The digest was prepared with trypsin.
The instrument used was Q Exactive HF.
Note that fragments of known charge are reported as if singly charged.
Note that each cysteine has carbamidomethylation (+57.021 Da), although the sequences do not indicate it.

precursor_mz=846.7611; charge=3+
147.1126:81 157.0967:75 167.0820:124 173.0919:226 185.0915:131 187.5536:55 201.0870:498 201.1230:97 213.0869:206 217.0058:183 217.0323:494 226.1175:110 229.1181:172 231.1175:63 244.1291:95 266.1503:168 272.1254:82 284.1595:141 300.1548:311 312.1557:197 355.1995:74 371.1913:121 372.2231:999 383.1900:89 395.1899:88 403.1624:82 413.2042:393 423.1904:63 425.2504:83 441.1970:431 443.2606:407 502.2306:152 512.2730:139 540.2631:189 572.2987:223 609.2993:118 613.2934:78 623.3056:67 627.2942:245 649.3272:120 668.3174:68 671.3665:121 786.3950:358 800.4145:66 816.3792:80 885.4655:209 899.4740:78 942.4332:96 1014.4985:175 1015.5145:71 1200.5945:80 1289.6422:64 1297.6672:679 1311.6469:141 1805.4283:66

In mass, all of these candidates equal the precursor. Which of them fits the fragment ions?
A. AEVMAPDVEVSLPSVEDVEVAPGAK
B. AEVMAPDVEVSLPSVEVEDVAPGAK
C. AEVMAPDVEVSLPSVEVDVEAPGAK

Chosen: C (AEVMAPDVEVSLPSVEVDVEAPGAK). Count the b and y ions that match: 13 for A, 13 for B and 15 for C.

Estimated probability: 0.98
Peak annotations:
y1: 147.1126
internal-PS-CO: 157.0967
internal-PS-H2O: 167.0820
a2: 173.0919
internal-PS: 185.0915
b2: 201.0870
y2-NH3: 201.1230
internal-PD: 213.0869
internal-APG: 226.1175
internal-EV: 229.1181
internal-VM: 231.1175
internal-PSV-H2O: 266.1503
internal-PSV: 284.1595
b3: 300.1548
internal-PDV: 312.1557
y4-NH3: 355.1995
y4: 372.2231
internal-APDV: 383.1900
internal-PSVE: 413.2042
internal-PDVE: 441.1970
y5: 443.2606
b5: 502.2306
internal-PSVEV: 512.2730
internal-PDVEV: 540.2631
y6: 572.2987
internal-PDVEVS: 627.2942
y13²⁺: 649.3272
y7: 671.3665
y8: 786.3950
y9: 885.4655
b9: 942.4332
y10: 1014.4985
y12: 1200.5945
y13: 1297.6672